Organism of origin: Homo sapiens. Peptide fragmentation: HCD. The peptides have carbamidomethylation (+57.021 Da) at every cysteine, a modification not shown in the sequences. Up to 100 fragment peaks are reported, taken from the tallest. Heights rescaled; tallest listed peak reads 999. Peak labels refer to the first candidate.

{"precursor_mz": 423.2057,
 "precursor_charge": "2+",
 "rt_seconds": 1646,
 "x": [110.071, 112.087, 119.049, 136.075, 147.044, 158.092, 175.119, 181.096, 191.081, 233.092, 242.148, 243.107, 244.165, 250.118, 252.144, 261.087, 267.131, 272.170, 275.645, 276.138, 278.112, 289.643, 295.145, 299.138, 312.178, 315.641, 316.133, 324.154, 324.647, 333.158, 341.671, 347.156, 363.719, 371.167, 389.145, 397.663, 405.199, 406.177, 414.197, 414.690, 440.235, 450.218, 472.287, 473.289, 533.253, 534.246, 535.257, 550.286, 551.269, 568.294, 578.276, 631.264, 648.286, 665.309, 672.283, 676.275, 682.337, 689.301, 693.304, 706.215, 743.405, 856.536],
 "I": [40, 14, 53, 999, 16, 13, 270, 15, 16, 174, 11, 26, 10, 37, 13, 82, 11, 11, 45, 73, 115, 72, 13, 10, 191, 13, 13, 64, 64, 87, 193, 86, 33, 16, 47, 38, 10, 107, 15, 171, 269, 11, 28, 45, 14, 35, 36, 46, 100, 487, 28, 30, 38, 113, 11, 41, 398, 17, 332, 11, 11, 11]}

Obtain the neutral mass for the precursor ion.
844.397 Da, i.e. (m/z − 1.00728) × 2.

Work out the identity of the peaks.
175.119 y1 +R
312.178 y2 +H
440.235 y3 +Q
568.294 y4 +Q
682.337 y5 +N
341.671 y5^2
278.112 b2 +YN
158.092 y1-NH3
550.286 y4-H2O
551.269 y4-NH3
276.138 y4-NH3^2
665.309 y5-NH3
333.158 y5-NH3^2
261.087 b2-NH3
389.145 b3-NH3
250.118 a2
414.197 prec-H2O^2
414.690 prec-NH3^2
243.107 NQ internal
371.167 NQQ internal
110.071 imm(H)
112.087 imm(R-NH3)
136.075 imm(Y)

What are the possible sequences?
#1 YNQQHR - 0.99

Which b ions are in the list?
b2.

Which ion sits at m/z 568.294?
For m/z 568.294, the assignment is y4: the last 4 residues (QQHR), charge 1+.

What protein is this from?
Tetraspanin-33 (TSPAN33, Q86UF1), residues 273 to 278.

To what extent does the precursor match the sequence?
The calculated m/z is 423.2043, so the error is +3.4 ppm.